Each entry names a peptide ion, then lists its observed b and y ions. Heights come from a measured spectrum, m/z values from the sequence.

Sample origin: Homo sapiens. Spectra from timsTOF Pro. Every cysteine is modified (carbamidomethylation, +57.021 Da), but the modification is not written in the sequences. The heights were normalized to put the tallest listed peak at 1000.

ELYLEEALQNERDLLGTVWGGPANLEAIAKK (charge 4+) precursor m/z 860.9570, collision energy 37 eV
<peaks>
[406.197, 426] "b3"
[519.281, 472] "b4"
[527.816, 852] "y10 2+"
[556.327, 519] "y11 2+"
[648.324, 685] "b5"
[677.878, 204] "y13 2+"
[727.412, 657] "y14 2+"
[772.493, 509] "y7"
[858.926, 546] "b14 2+"
[886.536, 694] "y8"
[915.468, 704] "b15 2+"
[1137.076, 815] "b19 2+"
[1297.208, 1000] "y24 2+"
[1354.748, 481] "y13"
</peaks>

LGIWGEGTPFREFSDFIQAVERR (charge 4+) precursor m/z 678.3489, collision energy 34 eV
<peaks>
[460.263, 385] "y3"
[509.793, 1000] "y8 2+"
[630.368, 548] "y5"
[758.427, 212] "y6"
[948.989, 87] "y15 2+"
</peaks>

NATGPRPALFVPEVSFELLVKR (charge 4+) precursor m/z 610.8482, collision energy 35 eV
<peaks>
[303.214, 804] "y2"
[402.282, 357] "y3"
[439.746, 623] "b9 2+"
[515.366, 308] "y4"
[545.835, 755] "y9 2+"
[628.450, 510] "y5"
[658.882, 1000] "y11 2+"
[757.493, 63] "y6"
[838.493, 524] "y14 2+"
[878.484, 573] "b9"
[904.561, 699] "y7"
[991.594, 371] "y8"
[1025.553, 686] "b10"
[1090.662, 133] "y9"
[1219.704, 63] "y10"
</peaks>

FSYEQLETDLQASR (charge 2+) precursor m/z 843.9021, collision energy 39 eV
<peaks>
[398.171, 661] "b3"
[527.214, 613] "b4"
[574.331, 460] "y5"
[655.272, 1000] "b5"
[689.358, 484] "y6"
[768.356, 387] "b6"
[790.405, 468] "y7"
[919.448, 411] "y8"
[1032.532, 210] "y9"
[1113.474, 693] "b9"
[1160.591, 460] "y10"
[1289.633, 331] "y11"
[1452.697, 89] "y12"
</peaks>

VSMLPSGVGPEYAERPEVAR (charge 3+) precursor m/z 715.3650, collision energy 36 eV
<peaks>
[318.148, 340] "b3"
[345.224, 425] "y3"
[474.267, 255] "y4"
[545.786, 651] "y9 2+"
[658.833, 325] "y11 2+"
[687.344, 325] "y12 2+"
[736.878, 439] "y13 2+"
[771.407, 203] "b8"
[808.905, 443] "y15 2+"
[857.431, 1000] "y16 2+"
[913.973, 415] "y17 2+"
[979.494, 217] "y18 2+"
[1023.010, 382] "y19 2+"
[1090.564, 307] "y9"
[1373.681, 90] "y12"
</peaks>

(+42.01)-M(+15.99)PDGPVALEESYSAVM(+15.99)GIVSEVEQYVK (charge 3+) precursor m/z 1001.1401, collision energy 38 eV
<peaks>
[748.887, 909] "y13 2+"
[784.405, 295] "y14 2+"
[839.397, 727] "b8"
[894.457, 333] "y7"
[1017.490, 1000] "y18 2+"
[1184.514, 447] "b11"
[1496.766, 326] "y13"
[1505.646, 364] "b14"
</peaks>

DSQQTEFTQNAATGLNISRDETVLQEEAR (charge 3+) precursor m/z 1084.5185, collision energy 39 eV
<peaks>
[331.125, 505] "b3"
[560.231, 305] "b5"
[632.300, 238] "y5"
[689.274, 600] "b6"
[745.384, 333] "y6"
[830.418, 810] "y14 2+"
[965.995, 609] "y17 2+"
[1001.514, 609] "y18 2+"
[1158.083, 457] "y21 2+"
[1208.607, 762] "y22 2+"
[1346.662, 209] "y24 2+"
[1461.215, 1000] "y26 2+"
</peaks>